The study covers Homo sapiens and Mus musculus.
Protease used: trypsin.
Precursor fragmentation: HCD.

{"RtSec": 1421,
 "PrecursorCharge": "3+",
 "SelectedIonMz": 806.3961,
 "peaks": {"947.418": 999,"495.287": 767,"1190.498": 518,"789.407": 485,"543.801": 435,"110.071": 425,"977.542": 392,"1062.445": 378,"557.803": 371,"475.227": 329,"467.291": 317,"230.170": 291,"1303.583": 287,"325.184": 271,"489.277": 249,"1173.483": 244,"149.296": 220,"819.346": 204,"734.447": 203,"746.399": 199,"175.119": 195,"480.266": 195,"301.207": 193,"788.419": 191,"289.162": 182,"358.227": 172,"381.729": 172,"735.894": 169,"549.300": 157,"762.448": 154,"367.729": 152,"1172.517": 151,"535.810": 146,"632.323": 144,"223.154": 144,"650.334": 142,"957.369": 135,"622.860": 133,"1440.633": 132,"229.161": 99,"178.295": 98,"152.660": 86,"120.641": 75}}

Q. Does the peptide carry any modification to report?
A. Yes, as follows: a TMT 6/10/11-plex tag on the N-terminus.

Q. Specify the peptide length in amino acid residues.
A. 23 amino acid residues.

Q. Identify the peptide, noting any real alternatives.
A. [+229.1629]-AGHPGLSQHLQDGAGGTEGEGGR, almost certain, 99%

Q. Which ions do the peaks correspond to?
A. imm(H) (110.071), y1 (175.119), whole tag (230.170), y3 (289.162), b1 (301.207), b5^2 (325.184), b2 (358.227), b6^2 (381.729), a3 (467.291), y5 (475.227), b8-18^2 (480.266), b8^2 (489.277), b3 (495.287), b9^2 (557.803), a6 (734.447), b12^2 (735.894), b6 (762.448), y9 (819.346), y11 (947.418), b8 (977.542), y12 (1062.445), y13-17 (1173.483), y13 (1190.498), y14 (1303.583), y15 (1440.633)

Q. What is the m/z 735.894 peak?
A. The peak at m/z 735.894 is b12^2: the first 12 residues (AGHPGLSQHLQD), charge 2+.